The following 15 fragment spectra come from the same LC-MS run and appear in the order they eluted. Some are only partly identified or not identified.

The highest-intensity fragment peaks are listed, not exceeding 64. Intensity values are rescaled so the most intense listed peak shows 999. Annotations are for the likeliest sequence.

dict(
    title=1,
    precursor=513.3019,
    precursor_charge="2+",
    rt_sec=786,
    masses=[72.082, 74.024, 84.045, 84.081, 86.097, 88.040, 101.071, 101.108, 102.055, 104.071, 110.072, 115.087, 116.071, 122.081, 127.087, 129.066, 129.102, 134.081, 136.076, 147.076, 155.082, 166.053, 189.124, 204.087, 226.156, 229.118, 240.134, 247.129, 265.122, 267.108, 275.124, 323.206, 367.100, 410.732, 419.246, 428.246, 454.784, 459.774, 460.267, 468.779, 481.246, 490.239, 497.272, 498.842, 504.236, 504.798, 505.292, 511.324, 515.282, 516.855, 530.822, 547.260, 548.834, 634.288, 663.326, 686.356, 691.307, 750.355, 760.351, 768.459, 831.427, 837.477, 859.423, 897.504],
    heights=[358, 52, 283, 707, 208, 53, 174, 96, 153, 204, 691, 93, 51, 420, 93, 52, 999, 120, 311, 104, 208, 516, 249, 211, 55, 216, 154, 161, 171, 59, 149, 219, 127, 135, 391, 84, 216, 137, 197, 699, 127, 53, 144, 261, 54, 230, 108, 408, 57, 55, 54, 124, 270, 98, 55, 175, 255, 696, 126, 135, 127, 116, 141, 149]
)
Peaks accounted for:
189.12  y2 +VA
511.32  y5 +PPK
768.46  y7 +KE
897.50  y8 +E
515.28  b4
837.48  b7 +PPK
419.25  b7²⁺
468.78  b8²⁺ +V
240.13  b2-H2O
497.27  b4-H2O
410.73  b7-NH3²⁺
459.77  b8-H2O²⁺
460.27  b8-NH3²⁺
101.11  a1
323.21  PPK internal
72.08  immonium V
84.05  immonium E-H2O
84.08  immonium K-NH3
102.06  immonium E
Suggested sequence: KEKEPPKVA
Estimated probability: 99%
Chemical formula: C46H80N12O14
Mass error: -2.4 ppm
Bond coverage: 5 of 8
From protein: Serine/threonine-protein phosphatase 2A 56 kDa regulatory subunit delta isoform (PPP2R5D, Q14738)
Order not fixed by the main ion series: K3-E4, P5-K7

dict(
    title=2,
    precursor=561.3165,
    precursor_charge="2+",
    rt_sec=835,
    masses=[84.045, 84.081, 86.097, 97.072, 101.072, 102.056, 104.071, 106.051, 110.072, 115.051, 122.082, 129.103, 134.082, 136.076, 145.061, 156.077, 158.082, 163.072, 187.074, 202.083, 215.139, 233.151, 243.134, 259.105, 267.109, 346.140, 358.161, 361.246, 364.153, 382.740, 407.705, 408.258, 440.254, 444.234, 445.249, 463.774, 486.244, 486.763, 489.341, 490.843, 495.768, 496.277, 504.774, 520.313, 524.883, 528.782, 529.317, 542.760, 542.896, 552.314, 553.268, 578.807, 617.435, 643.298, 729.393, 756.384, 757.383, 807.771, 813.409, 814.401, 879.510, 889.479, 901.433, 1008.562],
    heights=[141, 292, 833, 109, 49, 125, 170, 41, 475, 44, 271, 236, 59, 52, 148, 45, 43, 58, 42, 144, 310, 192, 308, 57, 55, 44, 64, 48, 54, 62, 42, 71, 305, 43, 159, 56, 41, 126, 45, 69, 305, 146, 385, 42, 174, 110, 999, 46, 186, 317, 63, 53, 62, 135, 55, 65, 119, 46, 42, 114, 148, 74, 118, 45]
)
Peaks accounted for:
233.15  y2 +TL
361.25  y3 +K
489.34  y4 +K
617.44  y5 +K
382.74  y6²⁺ +M(ox)
879.51  y7 +D
440.25  y7²⁺
504.77  y8²⁺ +E
243.13  b2 +IE
358.16  b3 +D
889.48  b7
445.25  b7²⁺
495.77  b8²⁺ +T
486.76  b8-H2O²⁺
215.14  a2
529.32  precursor-CH4SO²⁺
552.31  precursor-H2O²⁺
84.05  immonium E-H2O
84.08  immonium K-NH3
86.10  immonium L/I
102.06  immonium E
Suggested sequence: IEDM(ox)KKKTL
Estimated probability: 99%
Chemical formula: C48H88N12O16S
Mass error: +2.0 ppm
Bond coverage: 8 of 8
From protein: Dedicator of cytokinesis protein 8 (DOCK8, Q8NF50)
Order not fixed by the main ion series: none

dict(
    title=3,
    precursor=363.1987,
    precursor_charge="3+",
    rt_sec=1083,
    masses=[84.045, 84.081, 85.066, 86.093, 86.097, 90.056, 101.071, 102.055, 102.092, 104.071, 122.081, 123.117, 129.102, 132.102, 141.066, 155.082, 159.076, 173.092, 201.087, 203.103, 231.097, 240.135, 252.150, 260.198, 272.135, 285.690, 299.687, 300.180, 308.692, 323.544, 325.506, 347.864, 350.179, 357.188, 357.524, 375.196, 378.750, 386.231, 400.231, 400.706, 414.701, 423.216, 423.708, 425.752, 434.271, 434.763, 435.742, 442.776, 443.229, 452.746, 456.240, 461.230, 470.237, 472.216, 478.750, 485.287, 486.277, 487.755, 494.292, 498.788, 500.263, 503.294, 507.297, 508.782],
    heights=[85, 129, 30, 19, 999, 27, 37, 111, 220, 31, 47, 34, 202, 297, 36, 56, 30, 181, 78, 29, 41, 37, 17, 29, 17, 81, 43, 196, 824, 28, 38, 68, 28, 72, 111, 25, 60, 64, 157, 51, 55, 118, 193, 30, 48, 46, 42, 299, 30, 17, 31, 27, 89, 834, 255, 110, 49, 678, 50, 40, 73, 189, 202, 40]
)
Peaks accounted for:
132.10  y1 +L
260.20  y2 +K
308.69  y5²⁺ +ARE
508.78  y8²⁺ +ERD
201.09  b2 +AE
357.19  b3 +R
472.22  b4 +D
272.14  b5²⁺ +A
350.18  b6²⁺ +R
414.70  b7²⁺ +E
478.75  b8²⁺ +K
299.69  y5-H2O²⁺
300.18  y5-NH3²⁺
435.74  y7-NH3²⁺
500.26  y8-NH3²⁺
470.24  b8-NH3²⁺
173.09  a2
357.52  precursor-NH3³⁺
485.29  AREK internal
84.05  immonium E-H2O
84.08  immonium K-NH3
86.10  immonium L/I
102.06  immonium E
Suggested sequence: AERDAREKL
Estimated probability: 99%
Chemical formula: C44H78N16O16
Mass error: -3.6 ppm
Bond coverage: 8 of 8
From protein: Conserved oligomeric Golgi complex subunit 3 (COG3, Q96JB2)
Order not fixed by the main ion series: none

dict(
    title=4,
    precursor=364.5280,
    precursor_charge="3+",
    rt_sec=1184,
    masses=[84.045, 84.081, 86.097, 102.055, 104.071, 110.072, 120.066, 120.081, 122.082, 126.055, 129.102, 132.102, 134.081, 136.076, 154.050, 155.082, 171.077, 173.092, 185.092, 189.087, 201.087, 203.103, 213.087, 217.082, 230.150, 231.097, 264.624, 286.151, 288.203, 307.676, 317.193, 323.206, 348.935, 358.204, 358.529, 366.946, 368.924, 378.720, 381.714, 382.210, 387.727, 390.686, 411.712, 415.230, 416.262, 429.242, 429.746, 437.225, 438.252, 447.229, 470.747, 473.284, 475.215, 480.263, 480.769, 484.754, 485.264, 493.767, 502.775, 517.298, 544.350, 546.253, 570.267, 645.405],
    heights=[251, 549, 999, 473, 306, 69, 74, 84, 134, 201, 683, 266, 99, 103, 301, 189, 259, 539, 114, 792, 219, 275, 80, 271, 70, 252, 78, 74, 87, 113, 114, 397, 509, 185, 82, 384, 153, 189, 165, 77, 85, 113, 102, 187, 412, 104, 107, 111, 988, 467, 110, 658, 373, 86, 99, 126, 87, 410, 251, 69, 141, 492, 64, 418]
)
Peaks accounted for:
132.10  y1 +L
288.20  y2 +R
416.26  y3 +Q
645.41  y5 +TK
323.21  y5²⁺
387.73  y6²⁺ +E
438.25  y7²⁺ +T
502.78  y8²⁺ +E
217.08  b2 +SE
378.72  y6-H2O²⁺
429.24  y7-H2O²⁺
493.77  y8-H2O²⁺
189.09  a2
84.05  immonium E-H2O
84.08  immonium K-NH3
86.10  immonium L/I
102.06  immonium E
429.75  y7-H2O²⁺ iso1
Suggested sequence: SETETKQRL
Estimated probability: 99%
Chemical formula: C44H78N14O18
Mass error: +0.3 ppm
Bond coverage: 7 of 8
From protein: Nucleoprotein TPR (TPR, P12270)
Order not fixed by the main ion series: T5-K6

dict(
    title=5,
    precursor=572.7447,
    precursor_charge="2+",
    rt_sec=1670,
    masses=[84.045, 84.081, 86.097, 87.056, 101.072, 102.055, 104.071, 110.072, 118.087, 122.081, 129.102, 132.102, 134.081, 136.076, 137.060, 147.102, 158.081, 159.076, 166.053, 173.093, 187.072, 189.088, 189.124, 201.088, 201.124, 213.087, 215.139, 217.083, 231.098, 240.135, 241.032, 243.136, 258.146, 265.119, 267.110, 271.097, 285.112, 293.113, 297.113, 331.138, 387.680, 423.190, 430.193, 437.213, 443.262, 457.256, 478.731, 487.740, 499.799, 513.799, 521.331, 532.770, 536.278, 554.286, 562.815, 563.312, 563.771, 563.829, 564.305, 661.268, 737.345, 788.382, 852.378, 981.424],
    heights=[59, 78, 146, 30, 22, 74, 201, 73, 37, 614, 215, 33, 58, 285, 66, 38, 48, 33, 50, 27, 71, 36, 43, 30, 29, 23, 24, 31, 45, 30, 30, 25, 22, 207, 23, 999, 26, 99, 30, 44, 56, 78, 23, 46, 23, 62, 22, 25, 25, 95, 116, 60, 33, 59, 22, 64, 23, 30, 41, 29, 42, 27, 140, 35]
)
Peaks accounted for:
166.05  y1 +M(ox)
423.19  y3 +KE
536.28  y4 +I
737.35  y6 +SN
852.38  y7 +D
981.42  y8 +E
293.11  b2 +YE
231.10  y2-CH4SO
788.38  y7-CH4SO
265.12  a2
430.19  DSNI internal
443.26  SNIK internal
84.05  immonium E-H2O
84.08  immonium K-NH3
86.10  immonium L/I
87.06  immonium N
102.06  immonium E
136.08  immonium Y
Suggested sequence: YEDSNIKEM(ox)
Estimated probability: 99%
Chemical formula: C47H73N11O20S
Mass error: -0.5 ppm
Bond coverage: 6 of 8
From protein: IQ domain-containing protein C (IQCC, Q4KMZ1)
Order not fixed by the main ion series: S4-N5, K7-E8

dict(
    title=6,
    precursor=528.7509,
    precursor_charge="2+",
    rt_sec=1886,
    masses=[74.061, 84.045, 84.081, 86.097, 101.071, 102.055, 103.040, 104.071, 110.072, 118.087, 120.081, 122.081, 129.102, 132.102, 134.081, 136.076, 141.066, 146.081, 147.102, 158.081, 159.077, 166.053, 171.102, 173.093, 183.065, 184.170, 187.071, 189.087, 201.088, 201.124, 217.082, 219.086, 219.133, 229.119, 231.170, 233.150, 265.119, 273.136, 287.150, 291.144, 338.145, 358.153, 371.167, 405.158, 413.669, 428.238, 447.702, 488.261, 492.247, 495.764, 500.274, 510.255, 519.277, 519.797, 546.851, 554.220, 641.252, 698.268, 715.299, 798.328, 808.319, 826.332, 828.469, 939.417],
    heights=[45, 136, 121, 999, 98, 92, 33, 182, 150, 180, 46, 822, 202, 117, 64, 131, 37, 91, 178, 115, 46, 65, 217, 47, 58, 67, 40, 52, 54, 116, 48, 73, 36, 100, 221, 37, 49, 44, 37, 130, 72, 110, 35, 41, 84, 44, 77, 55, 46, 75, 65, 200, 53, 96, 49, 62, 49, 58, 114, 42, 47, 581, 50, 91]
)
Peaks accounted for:
118.09  y1 +V
231.17  y2 +L
201.09  b2 +AE
338.15  b3 +H
554.22  b5 +SE
641.25  b6 +S
698.27  b7 +G
826.33  b8 +Q
413.67  b8²⁺
939.42  b9 +L
808.32  b8-H2O
405.16  b8-NH3²⁺
173.09  a2
84.05  immonium E-H2O
86.10  immonium L/I
101.07  immonium Q
102.06  immonium E
110.07  immonium H
Suggested sequence: AEHSESGQLV
Estimated probability: 99%
Chemical formula: C43H69N13O18
Mass error: -1.0 ppm
Bond coverage: 7 of 9
From protein: T-complex protein 1 subunit zeta (CCT6A, P40227)
Order not fixed by the main ion series: A1-E2, S4-E5

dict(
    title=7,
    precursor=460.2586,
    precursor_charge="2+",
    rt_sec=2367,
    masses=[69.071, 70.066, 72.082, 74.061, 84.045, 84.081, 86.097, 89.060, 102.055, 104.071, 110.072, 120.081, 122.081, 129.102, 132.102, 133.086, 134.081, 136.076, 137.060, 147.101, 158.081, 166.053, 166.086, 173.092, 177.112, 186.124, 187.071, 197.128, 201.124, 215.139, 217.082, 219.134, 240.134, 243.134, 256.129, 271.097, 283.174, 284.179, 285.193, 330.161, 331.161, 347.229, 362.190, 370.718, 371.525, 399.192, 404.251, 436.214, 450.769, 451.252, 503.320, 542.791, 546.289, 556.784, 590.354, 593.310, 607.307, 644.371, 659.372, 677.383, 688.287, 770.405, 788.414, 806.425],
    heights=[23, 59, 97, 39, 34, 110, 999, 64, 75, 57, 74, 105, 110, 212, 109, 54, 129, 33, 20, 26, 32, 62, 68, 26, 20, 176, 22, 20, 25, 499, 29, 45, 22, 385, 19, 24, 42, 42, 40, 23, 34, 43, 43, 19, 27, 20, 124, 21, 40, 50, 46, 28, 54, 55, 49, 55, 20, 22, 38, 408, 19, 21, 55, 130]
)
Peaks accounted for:
132.10  y1 +L
219.13  y2 +S
347.23  y3 +K
404.25  y4 +G
503.32  y5 +V
590.35  y6 +S
677.38  y7 +S
806.43  y8 +E
243.13  b2 +IE
788.41  b8
201.12  y2-H2O
659.37  y7-H2O
399.19  b4-H2O
770.41  b8-H2O
215.14  a2
451.25  precursor-H2O²⁺
186.12  GK internal
217.08  ES internal
285.19  VGK internal
331.16  SSVG internal
72.08  immonium V
84.05  immonium E-H2O
84.08  immonium K-NH3
86.10  immonium L/I
102.06  immonium E
Suggested sequence: IESSVGKSL
Estimated probability: 99%
Chemical formula: C39H70N10O15
Mass error: +0.5 ppm
Bond coverage: 8 of 8
From protein: Inositol polyphosphate multikinase (IPMK, Q8NFU5)
Order not fixed by the main ion series: none

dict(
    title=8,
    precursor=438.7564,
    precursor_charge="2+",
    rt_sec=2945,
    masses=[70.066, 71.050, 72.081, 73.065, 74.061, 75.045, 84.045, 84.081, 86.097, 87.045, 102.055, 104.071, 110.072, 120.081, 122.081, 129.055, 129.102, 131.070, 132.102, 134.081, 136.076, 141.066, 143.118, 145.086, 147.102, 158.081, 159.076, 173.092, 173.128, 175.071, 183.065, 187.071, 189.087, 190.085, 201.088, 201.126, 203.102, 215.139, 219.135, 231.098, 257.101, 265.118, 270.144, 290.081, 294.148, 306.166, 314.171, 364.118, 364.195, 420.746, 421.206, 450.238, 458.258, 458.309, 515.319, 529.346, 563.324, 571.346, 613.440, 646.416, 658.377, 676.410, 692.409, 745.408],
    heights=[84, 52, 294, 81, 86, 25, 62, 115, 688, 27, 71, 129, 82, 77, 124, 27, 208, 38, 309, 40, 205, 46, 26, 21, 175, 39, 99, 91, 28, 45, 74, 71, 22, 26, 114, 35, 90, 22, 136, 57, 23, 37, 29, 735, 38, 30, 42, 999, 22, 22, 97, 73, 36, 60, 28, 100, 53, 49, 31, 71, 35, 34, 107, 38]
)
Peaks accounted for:
132.10  y1 +L
219.14  y2 +S
306.17  y3 +S
646.42  y6 +KVI
231.10  b2 +TE
458.26  b4 +KV
571.35  b5 +I
658.38  b6 +S
745.41  b7 +S
201.13  y2-H2O
74.06  a1
203.10  a2
72.08  immonium V
84.05  immonium E-H2O
84.08  immonium K-NH3
86.10  immonium L/I
102.06  immonium E
Suggested sequence: TEKVISSL
Estimated probability: 70%
Next best: KTDLLSSL, probability 15%; TSGIVLSSL, probability 10%; TLGVSLSSL, probability 5%
Different peptides fit this precursor.

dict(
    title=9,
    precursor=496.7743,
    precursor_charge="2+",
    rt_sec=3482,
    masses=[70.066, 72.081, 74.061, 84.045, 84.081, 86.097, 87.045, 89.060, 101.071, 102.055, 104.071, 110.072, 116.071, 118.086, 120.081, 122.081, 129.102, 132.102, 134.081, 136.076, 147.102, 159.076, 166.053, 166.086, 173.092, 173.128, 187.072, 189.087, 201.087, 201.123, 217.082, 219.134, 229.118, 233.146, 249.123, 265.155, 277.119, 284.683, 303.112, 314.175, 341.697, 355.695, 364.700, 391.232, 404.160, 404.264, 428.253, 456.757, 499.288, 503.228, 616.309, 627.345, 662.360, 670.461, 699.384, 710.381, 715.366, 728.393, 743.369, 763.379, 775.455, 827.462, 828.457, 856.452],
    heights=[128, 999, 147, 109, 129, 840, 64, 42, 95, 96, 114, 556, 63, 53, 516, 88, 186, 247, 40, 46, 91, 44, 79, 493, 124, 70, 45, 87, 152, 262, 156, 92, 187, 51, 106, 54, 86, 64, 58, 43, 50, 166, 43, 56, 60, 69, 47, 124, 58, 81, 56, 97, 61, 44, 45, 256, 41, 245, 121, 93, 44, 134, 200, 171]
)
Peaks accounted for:
166.09  y1 +F
265.16  y2 +V
428.25  b4
499.29  b5 +A
627.35  b6 +Q
314.18  b6²⁺
728.39  b7 +T
364.70  b7²⁺
827.46  b8 +V
710.38  b7-H2O
355.70  b7-H2O²⁺
159.08  EG-CO internal
173.13  TV-CO internal
187.07  EG internal
201.12  TV internal
72.08  immonium V
74.06  immonium T
84.05  immonium E-H2O
84.08  immonium K-NH3
86.10  immonium L/I
101.07  immonium Q
102.06  immonium E
120.08  immonium F
Suggested sequence: KEGIAQTVF
Estimated probability: 99%
Chemical formula: C45H73N11O14
Mass error: +0.2 ppm
Bond coverage: 5 of 8
From protein: Glutathione synthetase (GSS, P48637)
Order not fixed by the main ion series: K1-I4

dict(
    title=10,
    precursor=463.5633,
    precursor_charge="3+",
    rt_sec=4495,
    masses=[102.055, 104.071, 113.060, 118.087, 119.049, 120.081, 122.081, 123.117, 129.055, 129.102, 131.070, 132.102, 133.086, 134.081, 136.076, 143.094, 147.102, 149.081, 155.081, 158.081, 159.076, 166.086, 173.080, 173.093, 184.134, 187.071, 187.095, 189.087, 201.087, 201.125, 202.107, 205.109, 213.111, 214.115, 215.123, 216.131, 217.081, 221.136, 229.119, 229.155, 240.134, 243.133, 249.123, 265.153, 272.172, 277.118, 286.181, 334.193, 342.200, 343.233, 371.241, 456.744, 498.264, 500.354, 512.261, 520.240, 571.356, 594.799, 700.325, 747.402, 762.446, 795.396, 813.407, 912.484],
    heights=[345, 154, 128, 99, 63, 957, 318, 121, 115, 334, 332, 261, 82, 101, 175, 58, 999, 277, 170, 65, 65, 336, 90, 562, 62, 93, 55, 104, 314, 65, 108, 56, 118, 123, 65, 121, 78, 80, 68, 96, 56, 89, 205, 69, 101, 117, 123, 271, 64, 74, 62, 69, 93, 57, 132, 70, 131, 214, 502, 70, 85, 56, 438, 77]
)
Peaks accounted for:
166.09  y1 +F
265.15  y2 +V
912.48  y7
456.74  y7²⁺
594.80  y9²⁺ +FE
201.09  b2 +AE
512.26  y8-H2O²⁺
173.09  a2
520.24  FEKD internal
102.06  immonium E
120.08  immonium F
Suggested sequence: AEFEKDFKEVF
Estimated probability: 90%
Chemical formula: C66H93N13O20
Mass error: +1.5 ppm
Bond coverage: 4 of 10
From protein: Nuclear body protein SP140-like protein (SP140L, Q9H930)
Order not fixed by the main ion series: A1-E2, F3-E4, K5-E9

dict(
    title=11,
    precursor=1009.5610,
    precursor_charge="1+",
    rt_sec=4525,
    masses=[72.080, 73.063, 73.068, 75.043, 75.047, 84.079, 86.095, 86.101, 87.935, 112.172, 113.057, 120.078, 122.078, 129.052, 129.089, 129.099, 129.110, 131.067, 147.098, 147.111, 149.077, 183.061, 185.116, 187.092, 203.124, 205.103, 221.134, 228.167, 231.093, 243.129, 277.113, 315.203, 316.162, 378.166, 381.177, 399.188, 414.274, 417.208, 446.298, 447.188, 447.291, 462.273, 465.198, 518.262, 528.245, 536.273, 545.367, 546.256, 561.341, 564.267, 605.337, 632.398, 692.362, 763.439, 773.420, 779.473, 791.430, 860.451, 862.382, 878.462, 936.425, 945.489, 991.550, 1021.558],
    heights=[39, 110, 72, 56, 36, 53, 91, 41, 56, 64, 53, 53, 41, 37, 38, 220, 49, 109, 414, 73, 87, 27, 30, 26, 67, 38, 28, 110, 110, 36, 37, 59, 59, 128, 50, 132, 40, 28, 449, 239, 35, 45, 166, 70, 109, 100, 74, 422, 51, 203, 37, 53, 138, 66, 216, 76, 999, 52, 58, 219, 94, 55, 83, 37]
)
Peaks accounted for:
446.30  y4
545.37  y5 +V
632.40  y6 +S
779.47  y7 +F
378.17  b3 +TEF
465.20  b4 +S
564.27  b5 +V
692.36  b6 +K
791.43  b7 +V
878.46  b8 +S
447.19  b4-H2O
546.26  b5-H2O
773.42  b7-H2O
860.45  b8-H2O
536.27  a5
763.44  a7
991.55  precursor-H2O
315.20  SVK internal
414.27  SVKV internal
462.27  FSVK internal
72.08  immonium V
86.10  immonium L/I
Suggested sequence: TEFSVKVSL
Estimated probability: 99%
Chemical formula: C46H76N10O15
Mass error: +4.5 ppm
Bond coverage: 7 of 8
From protein: Kinesin-like protein KIF11 (KIF11, P52732)
Order not fixed by the main ion series: T1-E2

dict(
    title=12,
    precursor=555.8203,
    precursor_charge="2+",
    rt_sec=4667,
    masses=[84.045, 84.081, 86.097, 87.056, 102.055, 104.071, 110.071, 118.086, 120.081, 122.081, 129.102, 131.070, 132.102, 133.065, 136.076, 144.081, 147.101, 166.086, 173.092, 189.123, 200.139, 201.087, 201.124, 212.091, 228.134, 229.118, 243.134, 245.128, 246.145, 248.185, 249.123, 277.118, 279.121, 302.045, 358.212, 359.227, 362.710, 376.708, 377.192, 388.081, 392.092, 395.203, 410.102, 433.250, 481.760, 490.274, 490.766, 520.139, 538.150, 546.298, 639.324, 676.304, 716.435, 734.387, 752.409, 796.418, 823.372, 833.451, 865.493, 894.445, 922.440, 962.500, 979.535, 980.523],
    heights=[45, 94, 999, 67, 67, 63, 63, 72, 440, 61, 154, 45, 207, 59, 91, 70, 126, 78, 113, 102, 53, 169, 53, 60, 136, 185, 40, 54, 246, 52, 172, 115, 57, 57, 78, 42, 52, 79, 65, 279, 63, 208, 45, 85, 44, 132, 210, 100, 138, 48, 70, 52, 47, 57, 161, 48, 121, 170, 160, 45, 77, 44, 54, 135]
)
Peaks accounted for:
132.10  y1 +L
246.15  y2 +N
359.23  y3 +L
716.44  y6 +PFI
395.20  b3 +KEH
639.32  b5 +PF
752.41  b6 +I
376.71  b6²⁺
865.49  b7 +L
433.25  b7²⁺
979.54  b8 +N
490.27  b8²⁺
228.13  y2-H2O
229.12  y2-NH3
377.19  b3-H2O
481.76  b8-NH3²⁺
245.13  PF internal
358.21  PFI internal
84.05  immonium E-H2O
84.08  immonium K-NH3
86.10  immonium L/I
87.06  immonium N
102.06  immonium E
110.07  immonium H
120.08  immonium F
Suggested sequence: KEHPFILNL
Estimated probability: 99%
Chemical formula: C53H83N13O13
Mass error: +2.4 ppm
Bond coverage: 5 of 8
From protein: Probable ATP-dependent RNA helicase DDX59 (DDX59, Q5T1V6)
Order not fixed by the main ion series: K1-H3, P4-F5

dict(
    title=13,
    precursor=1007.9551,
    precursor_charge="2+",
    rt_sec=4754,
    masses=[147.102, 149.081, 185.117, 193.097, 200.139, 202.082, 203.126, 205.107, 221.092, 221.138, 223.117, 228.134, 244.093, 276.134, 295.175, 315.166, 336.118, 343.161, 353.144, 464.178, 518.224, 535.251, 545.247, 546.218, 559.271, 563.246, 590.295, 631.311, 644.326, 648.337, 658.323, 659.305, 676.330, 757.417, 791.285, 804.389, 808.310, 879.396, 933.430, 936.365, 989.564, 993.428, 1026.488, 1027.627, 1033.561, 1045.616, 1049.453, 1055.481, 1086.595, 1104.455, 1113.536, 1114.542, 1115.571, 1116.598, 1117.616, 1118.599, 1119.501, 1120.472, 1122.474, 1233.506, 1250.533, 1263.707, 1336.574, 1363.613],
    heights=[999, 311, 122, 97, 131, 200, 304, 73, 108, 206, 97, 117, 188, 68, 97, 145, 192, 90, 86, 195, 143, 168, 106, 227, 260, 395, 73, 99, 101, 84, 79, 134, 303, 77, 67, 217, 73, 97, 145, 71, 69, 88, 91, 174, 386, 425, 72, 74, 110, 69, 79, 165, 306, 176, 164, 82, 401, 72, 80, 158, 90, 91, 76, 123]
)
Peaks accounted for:
221.09  b2 +GY
336.12  b3 +D
464.18  b4 +Q
563.25  b5 +V
676.33  b6 +L
804.39  b7 +Q
933.43  b8 +E
1336.57  b12
546.22  b5-NH3
658.32  b6-H2O
659.31  b6-NH3
193.10  a2
535.25  a5
648.34  a6
315.17  SNI internal
343.16  DQV internal
Suggested sequence: GYDQVLQENSSDFQSNIA
Estimated probability: 90%
Chemical formula: C85H127N23O34
Mass error: +2.0 ppm
Bond coverage: 8 of 17
From protein: Heterogeneous nuclear ribonucleoprotein H (HNRNPH1, P31943)
Order not fixed by the main ion series: G1-Y2, N9-D12, F13-A18

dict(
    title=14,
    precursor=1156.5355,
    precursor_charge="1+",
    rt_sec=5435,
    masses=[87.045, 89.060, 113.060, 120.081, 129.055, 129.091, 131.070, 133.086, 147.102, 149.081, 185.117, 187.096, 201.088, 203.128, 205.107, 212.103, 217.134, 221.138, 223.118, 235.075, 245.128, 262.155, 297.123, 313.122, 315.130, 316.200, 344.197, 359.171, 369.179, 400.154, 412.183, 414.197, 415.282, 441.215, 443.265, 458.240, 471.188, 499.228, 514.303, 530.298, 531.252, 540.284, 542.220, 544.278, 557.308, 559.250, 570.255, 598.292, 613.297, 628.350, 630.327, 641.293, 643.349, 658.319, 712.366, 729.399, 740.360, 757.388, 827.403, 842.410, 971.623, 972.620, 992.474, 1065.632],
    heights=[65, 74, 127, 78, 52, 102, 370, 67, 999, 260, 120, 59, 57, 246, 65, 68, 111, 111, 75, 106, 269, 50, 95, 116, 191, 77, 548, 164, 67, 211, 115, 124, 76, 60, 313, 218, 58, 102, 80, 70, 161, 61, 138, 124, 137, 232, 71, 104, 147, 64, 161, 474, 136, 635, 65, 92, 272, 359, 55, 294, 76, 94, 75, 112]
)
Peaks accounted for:
313.12  y2 +M(ox)F
400.15  y3 +S
598.29  y5 +VV
842.41  y7 +PF
201.09  b2 +AE
315.13  b3 +N
412.18  b4 +P
559.25  b5 +F
658.32  b6 +V
757.39  b7 +V
542.22  b5-NH3
641.29  b6-NH3
740.36  b7-NH3
531.25  a5
630.33  a6
344.20  PFV internal
359.17  NPF internal
443.27  PFVV internal
458.24  NPFV internal
530.30  PFVVS internal
120.08  immonium F
Suggested sequence: AENPFVVSM(ox)F
Estimated probability: 60%
Next best: AENPFVVSMY, probability 40%
Different peptides fit this precursor.

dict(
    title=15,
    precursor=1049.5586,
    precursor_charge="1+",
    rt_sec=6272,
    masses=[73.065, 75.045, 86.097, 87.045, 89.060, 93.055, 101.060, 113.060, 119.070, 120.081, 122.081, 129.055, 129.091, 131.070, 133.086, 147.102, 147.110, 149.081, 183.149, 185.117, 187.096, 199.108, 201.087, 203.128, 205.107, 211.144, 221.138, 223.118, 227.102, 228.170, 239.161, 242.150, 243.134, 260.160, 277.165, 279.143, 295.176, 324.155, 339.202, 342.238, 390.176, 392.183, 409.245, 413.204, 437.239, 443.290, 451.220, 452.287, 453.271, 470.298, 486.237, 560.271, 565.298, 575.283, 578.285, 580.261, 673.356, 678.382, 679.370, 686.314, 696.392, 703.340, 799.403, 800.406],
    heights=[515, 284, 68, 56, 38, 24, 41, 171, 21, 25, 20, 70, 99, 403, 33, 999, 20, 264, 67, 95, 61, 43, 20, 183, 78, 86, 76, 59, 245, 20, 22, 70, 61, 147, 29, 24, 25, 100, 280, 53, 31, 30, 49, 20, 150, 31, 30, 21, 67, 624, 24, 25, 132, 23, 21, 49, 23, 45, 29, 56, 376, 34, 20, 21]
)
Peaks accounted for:
260.16  y2 +QL
470.30  y4 +PL
696.39  y6 +PE
451.22  b4
580.26  b5 +E
242.15  y2-H2O
452.29  y4-H2O
453.27  y4-NH3
678.38  y6-H2O
679.37  y6-NH3
324.16  PEP internal
339.20  PLQ internal
437.24  IPEP internal
565.30  PEPLQ internal
86.10  immonium L/I
Suggested sequence: (pyro)-QEIPEPLQL
Estimated probability: 90%
Chemical formula: C48H76N10O16
Mass error: +6.9 ppm
Bond coverage: 4 of 8
From protein: Nuclear pore complex protein Nup205 (NUP205, Q92621)
Order not fixed by the main ion series: Q1-I3, P6-L7, Q8-L9

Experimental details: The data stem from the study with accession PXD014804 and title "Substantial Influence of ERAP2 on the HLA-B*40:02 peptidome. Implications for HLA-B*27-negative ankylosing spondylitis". Species sampled: Homo sapiens. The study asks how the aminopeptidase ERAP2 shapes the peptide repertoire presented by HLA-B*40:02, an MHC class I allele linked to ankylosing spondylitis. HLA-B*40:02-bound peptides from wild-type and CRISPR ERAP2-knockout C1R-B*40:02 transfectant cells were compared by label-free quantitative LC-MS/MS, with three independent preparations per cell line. The sample: strain: HMy2.C1R transfected with HLA-B*40:02; material: B lymphoblastoid cells; extract: HLA class I-bound peptides (W6/32 immunoaffinity, acid elution). No protease digestion was performed before the peptides were measured. Fragmentation was carried out by HCD, with Q Exactive as the instrument.